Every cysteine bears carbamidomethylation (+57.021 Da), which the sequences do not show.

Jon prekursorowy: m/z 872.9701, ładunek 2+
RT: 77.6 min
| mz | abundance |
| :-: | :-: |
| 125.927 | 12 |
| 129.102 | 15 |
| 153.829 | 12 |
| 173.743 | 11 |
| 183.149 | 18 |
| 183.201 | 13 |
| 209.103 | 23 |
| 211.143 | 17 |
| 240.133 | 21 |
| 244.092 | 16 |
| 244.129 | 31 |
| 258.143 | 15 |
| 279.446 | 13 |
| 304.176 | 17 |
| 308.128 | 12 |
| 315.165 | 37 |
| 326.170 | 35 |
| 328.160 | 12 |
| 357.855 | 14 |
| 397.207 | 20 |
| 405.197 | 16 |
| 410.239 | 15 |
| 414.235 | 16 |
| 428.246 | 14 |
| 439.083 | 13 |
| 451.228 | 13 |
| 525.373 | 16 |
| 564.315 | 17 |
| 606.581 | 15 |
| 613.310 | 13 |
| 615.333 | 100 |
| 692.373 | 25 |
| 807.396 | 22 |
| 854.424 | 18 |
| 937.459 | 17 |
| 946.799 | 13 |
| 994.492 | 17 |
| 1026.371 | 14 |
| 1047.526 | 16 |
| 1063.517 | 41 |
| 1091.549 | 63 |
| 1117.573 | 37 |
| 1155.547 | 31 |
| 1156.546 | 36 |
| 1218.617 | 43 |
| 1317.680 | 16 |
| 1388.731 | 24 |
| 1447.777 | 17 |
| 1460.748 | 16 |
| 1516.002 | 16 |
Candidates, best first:
1. ISGVAVTSSTNLPIEEK | 0.90
Formula: C75H129N19O28
Calculated mass: 1743.9254 Da
Mass error: +0.1 ppm
Matched intensity: 35%
Cleavages seen: 7 of 16
Source protein: Carcinoembryonic antigen-related cell adhesion molecule 6-like (LOC115568104, A0A671W9P8)
Organism: Sparus aurata
Order not fixed by the main ion series: I1-G3, S8-L12, P13-I14, E15-K17
Annotated peaks: 129.10 [y1-H2O], 240.13 [b3-H2O], 244.13 [SGV internal], 258.14 [b3], 315.17 [SGVA internal], 405.20 [y3], 410.24 [b5-H2O], 428.25 [b5], 615.33 [y5], 1117.57 [y10], 1218.62 [y11], 1317.68 [y12], 1388.73 [y13]

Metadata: In terms of species, the sample is from Sparus aurata. Sample conditions: material: liver; trial: net handling; time: 45 days. Peptides were produced with trypsin as the protease. Measurements were performed with Q Exactive as the instrument.